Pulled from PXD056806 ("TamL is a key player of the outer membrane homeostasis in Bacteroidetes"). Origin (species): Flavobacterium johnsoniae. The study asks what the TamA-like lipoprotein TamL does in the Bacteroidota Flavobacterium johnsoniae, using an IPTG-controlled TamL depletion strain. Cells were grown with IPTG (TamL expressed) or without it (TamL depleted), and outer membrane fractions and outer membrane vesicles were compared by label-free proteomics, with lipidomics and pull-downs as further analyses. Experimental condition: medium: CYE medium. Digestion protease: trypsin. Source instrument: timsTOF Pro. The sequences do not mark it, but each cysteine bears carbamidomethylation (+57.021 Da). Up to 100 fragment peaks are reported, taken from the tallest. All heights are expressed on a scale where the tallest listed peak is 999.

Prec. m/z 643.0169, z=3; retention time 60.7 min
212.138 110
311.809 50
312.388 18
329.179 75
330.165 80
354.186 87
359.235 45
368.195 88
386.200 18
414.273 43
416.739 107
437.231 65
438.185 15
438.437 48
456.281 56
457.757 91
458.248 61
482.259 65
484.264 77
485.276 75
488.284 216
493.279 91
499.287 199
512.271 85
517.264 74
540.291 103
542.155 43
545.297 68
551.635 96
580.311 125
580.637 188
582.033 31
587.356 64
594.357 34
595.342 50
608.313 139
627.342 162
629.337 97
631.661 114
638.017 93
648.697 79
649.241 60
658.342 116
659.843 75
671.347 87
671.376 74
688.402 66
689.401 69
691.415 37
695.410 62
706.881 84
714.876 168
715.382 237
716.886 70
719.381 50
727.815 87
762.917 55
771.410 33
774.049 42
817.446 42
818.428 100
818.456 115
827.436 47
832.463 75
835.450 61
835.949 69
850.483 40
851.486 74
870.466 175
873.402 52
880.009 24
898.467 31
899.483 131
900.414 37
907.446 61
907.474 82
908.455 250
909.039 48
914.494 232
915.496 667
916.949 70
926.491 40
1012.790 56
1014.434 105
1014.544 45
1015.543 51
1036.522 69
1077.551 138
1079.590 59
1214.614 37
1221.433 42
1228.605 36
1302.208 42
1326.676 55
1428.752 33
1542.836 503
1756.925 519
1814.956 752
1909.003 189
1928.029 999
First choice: IGSQILTHYPETVEIAR
Certainty: 99%
Elemental formula: C86H139N23O27 | Taxon: Flavobacterium johnsoniae | Stretches of unproven order: I15-R17
Peak annotations:
ion	m/z
int(ETV)	330.165
y3	359.235
b4-H2O	368.195
b4	386.200
b8-H2O^2+	416.739
int(QILT)	456.281
y8^2+	457.757
b5-NH3	482.259
y4	488.284
b5	499.287
y5	587.356
b6-H2O	594.357
b6-NH3	595.342
y11^2+	658.342
y6-NH3	671.376
y6	688.402
b7-H2O	695.410
y12^2+	714.876
y12^2+ iso1	715.382
y13-NH3^2+	762.917
y13^2+	771.410
y7	817.446
b8-H2O	832.463
y14^2+	835.450
y14^2+ iso1	835.949
b8	850.483
y15-NH3^2+	870.466
y16-H2O^2+	898.467
y16^2+	907.474
y8	914.494
y9	1077.551
y10	1214.614
y12	1428.752
y15	1756.925